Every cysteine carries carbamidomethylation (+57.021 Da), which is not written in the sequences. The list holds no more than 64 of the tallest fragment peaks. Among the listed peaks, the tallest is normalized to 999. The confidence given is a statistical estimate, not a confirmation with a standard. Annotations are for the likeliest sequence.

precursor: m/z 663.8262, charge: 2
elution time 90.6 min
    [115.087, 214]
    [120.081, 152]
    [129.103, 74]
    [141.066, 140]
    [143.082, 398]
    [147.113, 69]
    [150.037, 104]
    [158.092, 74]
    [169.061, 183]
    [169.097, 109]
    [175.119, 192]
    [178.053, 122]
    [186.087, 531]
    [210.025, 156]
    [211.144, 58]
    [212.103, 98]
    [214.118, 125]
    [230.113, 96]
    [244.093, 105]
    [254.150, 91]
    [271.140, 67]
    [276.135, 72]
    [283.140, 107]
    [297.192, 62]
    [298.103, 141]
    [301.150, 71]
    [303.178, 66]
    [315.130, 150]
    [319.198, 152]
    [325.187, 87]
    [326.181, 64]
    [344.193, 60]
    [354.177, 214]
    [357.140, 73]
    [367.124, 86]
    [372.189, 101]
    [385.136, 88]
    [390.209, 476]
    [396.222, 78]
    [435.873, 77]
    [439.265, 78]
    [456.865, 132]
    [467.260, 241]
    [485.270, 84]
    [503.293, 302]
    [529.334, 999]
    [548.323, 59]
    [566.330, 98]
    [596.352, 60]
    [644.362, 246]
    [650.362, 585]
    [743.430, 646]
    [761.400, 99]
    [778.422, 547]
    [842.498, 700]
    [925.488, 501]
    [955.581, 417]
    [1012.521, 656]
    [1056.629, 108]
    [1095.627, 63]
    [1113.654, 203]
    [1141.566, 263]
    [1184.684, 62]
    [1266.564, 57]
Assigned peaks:
120.08	immonium F
158.09	a2
169.06	b2-NH3
175.12	y1
186.09	b2
298.10	b3-NH3
303.18	y2
315.13	b3
385.14	b4-NH3
390.21	y3
503.29	y4
650.36	y5
761.40	y6-NH3
778.42	y6
925.49	y7
1012.52	y8
1141.57	y9
What it could be: {"ANESFQFLSQR": "near certain"}
Mods: none | Precursor error: +1.1 ppm | Backbone bonds with an ion: 9 of 10 | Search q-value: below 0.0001 | Order not shown by the fragments: A1-N2
Another precursor seems to contribute: AAAGTLVVDPLTAK [z=2] - b2 143.08, y1 147.11, b3 214.12, b4 271.14, y3 319.20, b5 372.19, b6 485.27, y5 529.33, y6 644.36, y7 743.43, y8 842.50, y9 955.58, y10 1056.63, y11 1113.65, y12 1184.68

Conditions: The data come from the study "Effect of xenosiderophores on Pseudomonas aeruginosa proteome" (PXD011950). Source species: Pseudomonas aeruginosa PAO1. Sample details: strain: PAO1; material: cell lysate; medium: iron-starvation medium. Cleaved with trypsin. Source instrument: Q Exactive.